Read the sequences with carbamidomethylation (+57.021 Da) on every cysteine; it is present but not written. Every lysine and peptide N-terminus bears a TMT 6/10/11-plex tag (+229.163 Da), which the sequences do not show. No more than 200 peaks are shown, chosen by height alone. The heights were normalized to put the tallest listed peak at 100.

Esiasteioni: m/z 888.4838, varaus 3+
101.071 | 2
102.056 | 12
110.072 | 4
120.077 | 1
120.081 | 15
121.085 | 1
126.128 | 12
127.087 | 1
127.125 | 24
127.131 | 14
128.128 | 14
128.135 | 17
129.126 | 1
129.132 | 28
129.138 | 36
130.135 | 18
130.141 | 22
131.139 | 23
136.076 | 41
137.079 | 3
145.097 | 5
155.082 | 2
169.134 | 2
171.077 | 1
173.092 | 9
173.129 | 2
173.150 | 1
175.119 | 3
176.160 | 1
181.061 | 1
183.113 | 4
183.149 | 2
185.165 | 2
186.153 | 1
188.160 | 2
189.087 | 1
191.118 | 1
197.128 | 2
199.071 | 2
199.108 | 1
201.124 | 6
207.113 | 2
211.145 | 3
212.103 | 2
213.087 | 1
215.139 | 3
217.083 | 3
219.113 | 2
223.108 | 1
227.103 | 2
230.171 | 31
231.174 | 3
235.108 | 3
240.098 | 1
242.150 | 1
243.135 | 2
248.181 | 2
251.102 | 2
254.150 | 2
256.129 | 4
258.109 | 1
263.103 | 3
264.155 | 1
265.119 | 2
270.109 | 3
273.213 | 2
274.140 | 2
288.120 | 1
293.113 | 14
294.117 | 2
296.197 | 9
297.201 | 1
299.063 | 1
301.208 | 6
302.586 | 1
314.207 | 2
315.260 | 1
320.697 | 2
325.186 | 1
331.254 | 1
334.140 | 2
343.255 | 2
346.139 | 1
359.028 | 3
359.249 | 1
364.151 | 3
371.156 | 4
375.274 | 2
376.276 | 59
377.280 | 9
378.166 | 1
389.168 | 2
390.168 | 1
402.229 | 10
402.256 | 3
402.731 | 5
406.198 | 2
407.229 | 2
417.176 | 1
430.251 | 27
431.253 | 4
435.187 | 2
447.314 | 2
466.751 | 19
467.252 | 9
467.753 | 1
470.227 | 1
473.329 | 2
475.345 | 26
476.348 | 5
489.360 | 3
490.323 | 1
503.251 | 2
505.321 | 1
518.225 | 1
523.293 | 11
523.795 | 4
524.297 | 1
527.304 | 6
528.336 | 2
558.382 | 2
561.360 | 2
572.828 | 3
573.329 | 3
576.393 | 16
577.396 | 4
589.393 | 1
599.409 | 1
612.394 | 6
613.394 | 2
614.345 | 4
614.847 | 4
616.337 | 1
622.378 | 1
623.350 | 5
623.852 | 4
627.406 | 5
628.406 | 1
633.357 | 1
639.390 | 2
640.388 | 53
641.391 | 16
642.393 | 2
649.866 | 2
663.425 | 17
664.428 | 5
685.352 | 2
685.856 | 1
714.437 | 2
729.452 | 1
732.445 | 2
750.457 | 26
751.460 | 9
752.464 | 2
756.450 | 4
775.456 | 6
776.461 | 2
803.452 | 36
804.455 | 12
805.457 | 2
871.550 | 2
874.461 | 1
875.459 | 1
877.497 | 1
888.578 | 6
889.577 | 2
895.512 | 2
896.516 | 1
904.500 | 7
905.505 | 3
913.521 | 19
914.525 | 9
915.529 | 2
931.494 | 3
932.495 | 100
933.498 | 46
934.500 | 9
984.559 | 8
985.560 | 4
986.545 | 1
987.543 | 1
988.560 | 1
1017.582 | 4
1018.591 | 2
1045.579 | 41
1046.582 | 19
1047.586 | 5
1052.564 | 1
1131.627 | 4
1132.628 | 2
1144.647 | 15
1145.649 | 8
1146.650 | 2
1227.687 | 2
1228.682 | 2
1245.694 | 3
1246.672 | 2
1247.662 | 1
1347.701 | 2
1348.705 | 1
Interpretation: AEPLYELVTATDFAYSSTVK, 0.99
Mods: only the fixed ones | Precursor mass error: +5.6 ppm | Matched intensity: 85% | Backbone bonds with an ion: 18 of 19 | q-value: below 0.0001
Peak assignments:
- 102.06: imm E
- 120.08: imm F
- 121.09: imm F+i
- 126.13: reporter ion
- 127.13: reporter ion
- 127.13: reporter ion
- 128.13: reporter ion
- 128.14: reporter ion
- 129.13: reporter ion
- 129.13: reporter ion
- 129.14: reporter ion
- 130.14: reporter ion
- 130.14: reporter ion
- 131.14: reporter ion
- 136.08: imm Y
- 137.08: imm Y+i
- 145.10: TA-CO internal
- 155.08: TA-H2O internal
- 171.08: ST-H2O internal
- 173.09: TA internal
- 173.13: VT-CO internal
- 183.11: VT-H2O internal
- 183.15: PL-CO internal
- 189.09: ST internal
- 191.12: FA-CO internal
- 199.07: TD-H2O internal
- 199.11: EP-CO internal
- 201.12: VT internal
- 207.11: AY-CO internal
- 211.15: PL internal
- 215.14: EL-CO internal
- 217.08: TD internal
- 219.11: FA internal
- 223.11: YS-CO internal
- 227.10: EP internal
- 230.17: cleaved tag
- 231.17: cleaved tag+i
- 235.11: AY internal
- 243.14: EL internal
- 251.10: YS internal
- 256.13: TAT-H2O internal
- 263.10: DF internal
- 265.12: YE-CO internal
- 270.11: ATD-H2O internal
- 273.21: a1
- 274.14: TAT internal
- 288.12: ATD internal
- 293.11: YE internal
- 294.12: YE internal+i
- 296.20: LVT-H2O internal
- 297.20: LVT-H2O internal+i
- 301.21: b1
- 314.21: LVT internal
- 334.14: DFA internal
- 346.14: TDF-H2O internal
- 359.25: y1-NH3
- 364.15: TDF internal
- 376.28: y1
- 377.28: y1+i
- 389.17: TATD internal
- 390.17: TATD internal+i
- 402.26: a2
- 406.20: LYE internal
- 430.25: b2
- 431.25: b2+i
- 435.19: ATDF internal
- 475.35: y2
- 476.35: y2+i
- 503.25: EPLY internal
- 527.30: b3
- 558.38: y3-H2O
- 576.39: y3
- 577.40: y3+i
- 612.39: a4
- 613.39: a4+i
- 616.34: PLYEL internal
- 622.38: b4-H2O
- 640.39: b4
- 641.39: b4+i
- 642.39: b4+2i
- 663.43: y4
- 664.43: y4+i
- 732.45: y5-H2O
- 750.46: y5
- 751.46: y5+i
- 752.46: y5+2i
- 775.46: a5
- 776.46: a5+i
- 803.45: b5
- 804.46: b5+i
- 805.46: b5+2i
- 895.51: y6-H2O
- 896.52: y6-H2O+i
- 904.50: a6
- 905.51: a6+i
- 913.52: y6
- 914.53: y6+i
- 915.53: y6+2i
- 932.50: b6
- 933.50: b6+i
- 934.50: b6+2i
- 984.56: y7
- 985.56: y7+i
- 1017.58: a7
- 1018.59: a7+i
- 1045.58: b7
- 1046.58: b7+i
- 1047.59: b7+2i
- 1131.63: y8
- 1132.63: y8+i
- 1144.65: b8
- 1145.65: b8+i
- 1146.65: b8+2i
- 1227.69: b9-H2O
- 1228.68: b9-H2O+i
- 1245.69: b9
- 1347.70: y10
- 1348.71: y10+i

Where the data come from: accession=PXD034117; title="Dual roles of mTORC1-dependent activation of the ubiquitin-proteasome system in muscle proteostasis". Source species: Mus musculus. Conditions of this sample: material: skeletal muscle. Peptides were produced with trypsin as the protease. Measurements were performed with Q Exactive HF as the instrument.